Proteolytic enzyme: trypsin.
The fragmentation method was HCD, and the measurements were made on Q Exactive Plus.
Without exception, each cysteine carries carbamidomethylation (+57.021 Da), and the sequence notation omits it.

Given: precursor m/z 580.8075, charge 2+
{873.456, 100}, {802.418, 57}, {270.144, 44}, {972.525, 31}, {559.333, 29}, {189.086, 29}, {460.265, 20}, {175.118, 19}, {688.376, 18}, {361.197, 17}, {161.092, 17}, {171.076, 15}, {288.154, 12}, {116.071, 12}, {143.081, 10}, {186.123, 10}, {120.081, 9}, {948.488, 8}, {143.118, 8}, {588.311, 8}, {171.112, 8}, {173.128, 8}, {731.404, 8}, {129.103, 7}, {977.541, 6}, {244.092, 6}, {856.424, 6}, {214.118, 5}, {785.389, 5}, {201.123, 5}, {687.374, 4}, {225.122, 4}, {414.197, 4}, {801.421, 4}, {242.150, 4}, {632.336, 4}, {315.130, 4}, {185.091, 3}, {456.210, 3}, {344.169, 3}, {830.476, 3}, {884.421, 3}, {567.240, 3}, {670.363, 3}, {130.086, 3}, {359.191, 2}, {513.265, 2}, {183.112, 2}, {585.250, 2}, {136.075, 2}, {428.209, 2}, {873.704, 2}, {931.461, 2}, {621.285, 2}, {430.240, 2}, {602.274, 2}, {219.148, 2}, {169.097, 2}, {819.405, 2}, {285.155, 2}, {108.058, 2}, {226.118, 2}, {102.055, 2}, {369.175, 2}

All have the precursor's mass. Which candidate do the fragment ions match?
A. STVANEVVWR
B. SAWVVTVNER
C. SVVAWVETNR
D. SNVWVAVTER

It is A, STVANEVVWR.

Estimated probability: 99%
Annotation: Imm-E at 102.06, int(VA-CO) at 143.12, a2 at 161.09, b2-H2O at 171.08, int(VA) at 171.11, int(TV-CO) at 173.13, y1 at 175.12, int(TV-H2O) at 183.11, b2 at 189.09, int(TV) at 201.12, int(NE) at 244.09, b3-H2O at 270.14, int(VAN) at 285.16, b3 at 288.15, int(ANE) at 315.13, y2-NH3 at 344.17, b4 at 359.19, y2 at 361.20, int(VANE) at 414.20, b5-NH3 at 456.21, y3 at 460.27, y4 at 559.33, b6-NH3 at 585.25, b6 at 602.27, y5-H2O at 670.36, y5 at 688.38, y6-NH3 at 785.39, y6 at 802.42, y7-NH3 at 856.42, y7 at 873.46, y8 at 972.53